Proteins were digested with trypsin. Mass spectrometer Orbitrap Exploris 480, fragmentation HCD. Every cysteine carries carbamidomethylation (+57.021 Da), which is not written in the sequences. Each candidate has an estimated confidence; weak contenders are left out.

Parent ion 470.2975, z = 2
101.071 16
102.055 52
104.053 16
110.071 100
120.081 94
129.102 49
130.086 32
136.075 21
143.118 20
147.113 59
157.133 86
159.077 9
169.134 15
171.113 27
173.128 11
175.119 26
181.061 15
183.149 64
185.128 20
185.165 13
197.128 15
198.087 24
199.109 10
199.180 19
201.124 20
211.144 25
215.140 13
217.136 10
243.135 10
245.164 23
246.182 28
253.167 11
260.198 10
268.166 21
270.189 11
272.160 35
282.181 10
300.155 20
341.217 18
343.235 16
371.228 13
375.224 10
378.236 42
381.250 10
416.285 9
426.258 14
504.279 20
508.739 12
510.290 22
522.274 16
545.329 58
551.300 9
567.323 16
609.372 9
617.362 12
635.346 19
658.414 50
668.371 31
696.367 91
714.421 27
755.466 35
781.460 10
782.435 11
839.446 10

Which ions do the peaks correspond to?
147.11 is y1, 246.18 is y2, 375.22 is y3, 545.33 is y5, 658.41 is y6, 755.47 is y7, 378.24 is y7 2+, 185.13 is b2, 282.18 is b3, 129.10 is y1-H2O, 130.09 is y1-NH3, 157.13 is a2, 268.17 is internal-PLG, 300.16 is internal-GIE, 381.25 is internal-LPLG, 510.29 is internal-PLGIE, 102.06 is Imm-E

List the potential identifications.
1. ALPLGIEVK - confident, 99%

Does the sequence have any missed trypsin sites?
None.

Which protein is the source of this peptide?
Glycine dehydrogenase (decarboxylating) (gcvP, Q1LHM2), residues 206 to 214.

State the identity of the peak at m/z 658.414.
m/z 658.414 is y6: the last 6 residues (LGIEVK), charge 1+.